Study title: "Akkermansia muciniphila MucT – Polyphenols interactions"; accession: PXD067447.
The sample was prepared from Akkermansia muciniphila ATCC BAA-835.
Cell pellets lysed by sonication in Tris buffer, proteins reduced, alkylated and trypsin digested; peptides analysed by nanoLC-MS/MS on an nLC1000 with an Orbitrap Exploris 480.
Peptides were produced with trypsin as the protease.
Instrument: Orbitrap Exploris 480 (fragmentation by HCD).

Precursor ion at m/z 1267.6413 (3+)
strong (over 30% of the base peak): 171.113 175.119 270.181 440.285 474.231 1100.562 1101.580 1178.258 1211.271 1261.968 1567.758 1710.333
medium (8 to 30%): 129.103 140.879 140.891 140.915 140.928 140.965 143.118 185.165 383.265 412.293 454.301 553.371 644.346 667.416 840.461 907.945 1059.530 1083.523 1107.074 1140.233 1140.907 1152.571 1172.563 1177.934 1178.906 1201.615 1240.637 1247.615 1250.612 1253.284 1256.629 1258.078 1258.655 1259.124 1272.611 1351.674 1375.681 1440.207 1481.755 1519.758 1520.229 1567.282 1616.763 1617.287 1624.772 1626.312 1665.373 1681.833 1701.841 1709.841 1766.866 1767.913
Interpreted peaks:
175.12,y1
474.23,y4
644.35,y6
840.46,y8
1100.56,y10
1201.62,y11
907.95,y17^2+
1375.68,y24^2+
1440.21,y25^2+
1567.76,y28^2+
1624.77,y29^2+
1709.84,y31^2+
171.11,b2
270.18,b3
383.27,b4
440.29,b5
553.37,b6
667.42,b7
1172.56,y21-H2O^2+
143.12,a2
412.29,a5
1261.97,prec-NH3^3+
1710.33,y31^2+ iso1
Top candidate: AVVLGLNPSAEKQ[Deamidated]MRDYLSGPEGWTPYPVGIPSDR [likely]